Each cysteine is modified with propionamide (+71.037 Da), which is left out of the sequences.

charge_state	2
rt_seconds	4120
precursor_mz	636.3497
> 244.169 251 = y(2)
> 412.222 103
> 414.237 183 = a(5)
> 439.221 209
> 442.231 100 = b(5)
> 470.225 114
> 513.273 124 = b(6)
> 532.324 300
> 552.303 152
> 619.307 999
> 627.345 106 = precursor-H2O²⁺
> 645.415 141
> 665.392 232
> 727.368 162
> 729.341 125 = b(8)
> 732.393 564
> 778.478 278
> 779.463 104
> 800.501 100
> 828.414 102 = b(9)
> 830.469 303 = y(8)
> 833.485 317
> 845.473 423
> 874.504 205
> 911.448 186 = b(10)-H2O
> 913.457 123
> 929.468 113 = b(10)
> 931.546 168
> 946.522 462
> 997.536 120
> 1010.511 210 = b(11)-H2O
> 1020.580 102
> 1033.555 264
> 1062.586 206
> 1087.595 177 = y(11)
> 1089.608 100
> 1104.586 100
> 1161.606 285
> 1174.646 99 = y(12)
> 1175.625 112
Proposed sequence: PSSGIASEVTVPK
ID confidence: very strong, 99%
Modifications: none | Formula: C55H94N14O20 | Precursor mass error: +6.3 ppm | Intensity explained: 24% | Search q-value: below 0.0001 | Protein: Tenascin-R (TNR, Q92752) | Species: Homo sapiens | Neutral mass: 1270.685 Da | Specificity: one end was not made by the enzyme | Residues whose order the peaks leave open: S3-I5, S7-E8, P12-K13

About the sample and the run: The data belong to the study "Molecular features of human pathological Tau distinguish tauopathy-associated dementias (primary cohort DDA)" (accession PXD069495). The biological material was derived from Homo sapiens. Sample conditions: material: cerebral cortex; clinical group: chronic traumatic encephalopathy; extract: sarkosyl-insoluble fraction. The digest was prepared with trypsin. Analysis was carried out on timsTOF Pro.